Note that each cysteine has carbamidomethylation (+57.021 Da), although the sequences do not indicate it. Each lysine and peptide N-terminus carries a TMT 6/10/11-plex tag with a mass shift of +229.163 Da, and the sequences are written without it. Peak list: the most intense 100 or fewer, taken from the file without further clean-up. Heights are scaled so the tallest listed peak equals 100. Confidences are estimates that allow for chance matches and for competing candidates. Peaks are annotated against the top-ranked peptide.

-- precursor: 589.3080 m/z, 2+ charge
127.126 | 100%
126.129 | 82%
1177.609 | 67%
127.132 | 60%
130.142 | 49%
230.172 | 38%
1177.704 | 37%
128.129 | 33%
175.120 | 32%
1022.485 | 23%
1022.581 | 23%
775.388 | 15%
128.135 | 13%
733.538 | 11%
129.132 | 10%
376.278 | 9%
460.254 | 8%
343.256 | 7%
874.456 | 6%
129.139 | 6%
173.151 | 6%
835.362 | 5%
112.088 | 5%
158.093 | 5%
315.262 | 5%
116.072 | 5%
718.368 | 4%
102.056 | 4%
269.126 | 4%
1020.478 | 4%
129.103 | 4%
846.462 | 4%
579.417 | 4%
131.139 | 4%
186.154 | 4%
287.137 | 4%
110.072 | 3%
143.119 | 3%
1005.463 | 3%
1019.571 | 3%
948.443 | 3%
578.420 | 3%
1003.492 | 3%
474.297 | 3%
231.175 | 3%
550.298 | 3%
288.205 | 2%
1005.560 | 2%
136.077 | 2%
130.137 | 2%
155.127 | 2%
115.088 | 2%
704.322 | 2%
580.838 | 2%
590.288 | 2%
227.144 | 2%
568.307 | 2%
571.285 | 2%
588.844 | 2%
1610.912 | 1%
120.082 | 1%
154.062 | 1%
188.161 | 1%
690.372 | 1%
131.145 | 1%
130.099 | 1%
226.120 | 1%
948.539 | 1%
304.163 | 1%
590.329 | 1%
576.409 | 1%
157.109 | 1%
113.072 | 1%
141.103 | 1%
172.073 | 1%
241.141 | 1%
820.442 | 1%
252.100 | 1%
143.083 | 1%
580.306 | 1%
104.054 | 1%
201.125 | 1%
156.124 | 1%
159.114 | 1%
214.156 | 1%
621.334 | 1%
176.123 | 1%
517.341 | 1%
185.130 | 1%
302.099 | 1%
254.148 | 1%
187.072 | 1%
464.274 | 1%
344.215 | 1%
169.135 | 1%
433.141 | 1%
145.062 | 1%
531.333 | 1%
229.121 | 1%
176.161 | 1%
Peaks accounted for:
y1 +R 175.120
y2 +E 304.163
y4 +GV 460.254
y6 +DE 704.322
y7 +M 835.362
b1 +L 343.256
b2 +M 474.297
b4 +DE 718.368
b5 +G 775.388
b6 +V 874.456
b7 +E 1003.492
y1-H2O 157.109
y1-NH3 158.093
y2-NH3 287.137
y5-H2O 571.285
a1 315.262
a4 690.372
a6 846.462
prec-H2O++ 580.306
prec 1177.609
internal DEG 302.099
internal MDEG 433.141
E immonium 102.056
M immonium 104.054
R-NH3 immonium 112.088
whole tag 230.172
reporter 126.129
reporter 127.126
reporter 127.132
reporter 128.129
reporter 128.135
reporter 129.132
reporter 129.139
reporter 130.137
reporter 130.142
reporter 131.139
reporter 131.145
y1 isotope 176.123
whole tag isotope 231.175
Ranked matches:
- LMDEGVER	0.98
Theoretical neutral mass: 1176.6012 Da
Mass error: +0.2 ppm
Bonds covered: 6 of 7
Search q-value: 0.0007
Taxon: Cupriavidus necator
Measured neutral mass: 1176.601 Da
Order not shown by the fragments: D3-E4

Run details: The sample comes from Cupriavidus necator H16. Sample details: strain: H16; material: cells. Proteins were digested with trypsin. The spectra were recorded on Q Exactive. Fragment m/z values are singly charged equivalents where a charge could be assigned, and as recorded otherwise.